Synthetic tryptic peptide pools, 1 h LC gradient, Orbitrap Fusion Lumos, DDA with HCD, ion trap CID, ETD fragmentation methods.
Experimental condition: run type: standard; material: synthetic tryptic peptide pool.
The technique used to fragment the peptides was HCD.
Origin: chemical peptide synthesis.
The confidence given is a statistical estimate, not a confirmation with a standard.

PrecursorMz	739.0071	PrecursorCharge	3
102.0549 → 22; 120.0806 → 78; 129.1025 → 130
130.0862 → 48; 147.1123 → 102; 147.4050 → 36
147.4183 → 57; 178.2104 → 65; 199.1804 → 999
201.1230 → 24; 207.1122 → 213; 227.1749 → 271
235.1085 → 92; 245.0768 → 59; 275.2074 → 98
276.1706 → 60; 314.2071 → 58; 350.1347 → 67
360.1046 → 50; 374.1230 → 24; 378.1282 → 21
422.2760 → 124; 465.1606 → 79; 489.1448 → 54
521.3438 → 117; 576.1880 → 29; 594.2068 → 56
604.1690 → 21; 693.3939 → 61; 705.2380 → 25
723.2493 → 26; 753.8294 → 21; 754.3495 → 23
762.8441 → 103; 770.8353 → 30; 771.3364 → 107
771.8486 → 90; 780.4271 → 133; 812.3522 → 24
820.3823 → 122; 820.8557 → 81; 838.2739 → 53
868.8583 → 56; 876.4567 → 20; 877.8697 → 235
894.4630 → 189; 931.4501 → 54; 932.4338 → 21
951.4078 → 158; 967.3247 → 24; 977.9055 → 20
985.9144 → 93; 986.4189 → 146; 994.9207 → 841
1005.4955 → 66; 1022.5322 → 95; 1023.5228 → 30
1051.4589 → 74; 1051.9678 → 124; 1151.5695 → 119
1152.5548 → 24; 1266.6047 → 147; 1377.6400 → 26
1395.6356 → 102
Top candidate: IISFDDEEDEQNSGDVFKK
Confidence in the match: 99%
Close rivals: none in contention
Modified residues: none
Mass error: +1.4 ppm
Backbone bonds with an ion: 16 of 18
Precursor neutral mass: 2213.999 Da
Termini: one end was not made by the enzyme
Order not fixed by the main ion series: G14-D15
Ions assigned:
y1 +K: 147.1123
y2 +K: 275.2074
y3 +F: 422.2760
y4 +V: 521.3438
y6 +GD: 693.3939
y7 +S: 780.4271
y8 +N: 894.4630
y9 +Q: 1022.5322
y10 +E: 1151.5695
y11 +D: 1266.6047
y12 +E: 1395.6356
y13(2+) +E: 762.8441
y15(2+) +DD: 877.8697
y16(2+) +F: 951.4078
y17(2+) +S: 994.9207
y18(2+) +I: 1051.4589
b2 +II: 227.1749
b3 +S: 314.2071
y1-18: 129.1025
y1-17: 130.0862
y8-18: 876.4567
y9-17: 1005.4955
y12-18: 1377.6400
y13-18(2+): 753.8294
y15-18(2+): 868.8583
y17-18(2+): 985.9144
y17-17(2+): 986.4189
a2: 199.1804
int. IS: 201.1230
int. SF-28: 207.1122
int. SF: 235.1085
int. DE: 245.0768
int. FK: 276.1706
int. SFD: 350.1347
int. DDE: 360.1046
int. DEE: 374.1230
int. FDD: 378.1282
int. SFDD: 465.1606
int. DDEE: 489.1448
imm E: 102.0549
imm F: 120.0806
y9 M+1: 1023.5228
y18(2+) M+1: 1051.9678
y10 M+1: 1152.5548